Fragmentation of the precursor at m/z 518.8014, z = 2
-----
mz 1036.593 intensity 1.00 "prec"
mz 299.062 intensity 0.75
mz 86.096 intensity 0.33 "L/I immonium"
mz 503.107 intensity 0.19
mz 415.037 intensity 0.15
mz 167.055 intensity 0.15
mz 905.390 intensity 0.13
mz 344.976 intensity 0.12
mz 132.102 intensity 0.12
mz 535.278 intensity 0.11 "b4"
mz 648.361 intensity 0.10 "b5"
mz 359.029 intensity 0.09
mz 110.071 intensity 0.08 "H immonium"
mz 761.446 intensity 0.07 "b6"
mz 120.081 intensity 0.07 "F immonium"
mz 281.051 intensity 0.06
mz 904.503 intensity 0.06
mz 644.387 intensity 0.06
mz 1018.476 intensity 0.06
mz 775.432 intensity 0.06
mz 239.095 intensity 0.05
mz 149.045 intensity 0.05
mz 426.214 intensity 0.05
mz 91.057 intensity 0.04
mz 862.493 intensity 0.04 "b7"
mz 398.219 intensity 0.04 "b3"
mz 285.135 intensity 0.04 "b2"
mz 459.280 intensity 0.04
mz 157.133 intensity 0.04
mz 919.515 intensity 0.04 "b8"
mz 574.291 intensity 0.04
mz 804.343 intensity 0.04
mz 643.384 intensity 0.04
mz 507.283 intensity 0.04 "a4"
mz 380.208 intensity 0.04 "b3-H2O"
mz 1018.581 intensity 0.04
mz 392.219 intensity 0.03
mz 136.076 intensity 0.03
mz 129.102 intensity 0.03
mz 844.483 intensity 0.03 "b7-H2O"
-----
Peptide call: HFIHIITGV
P(correct): 99%
Modifications: none | Elemental formula: C50H77N13O11 | Calculated monoisotopic mass: 1035.5866 Da | Precursor error: +1.6 ppm | Explained intensity: 44% | Protein match: Sodium/potassium-transporting ATPase subunit alpha-1 (ATP1A1, P05023)

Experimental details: The origin of the sample is Homo sapiens. Conditions of this sample: run type: fraction series; strain: SK-N-MC expressing HLA-A*02:01; material: cells; health: Ewing sarcoma; treatment: untreated; extract: HLA class I peptides (bb7.2 immunoprecipitation); fraction: 5. The peptides were measured without protease digestion. The mass spectrometer used for acquisition was Orbitrap Fusion.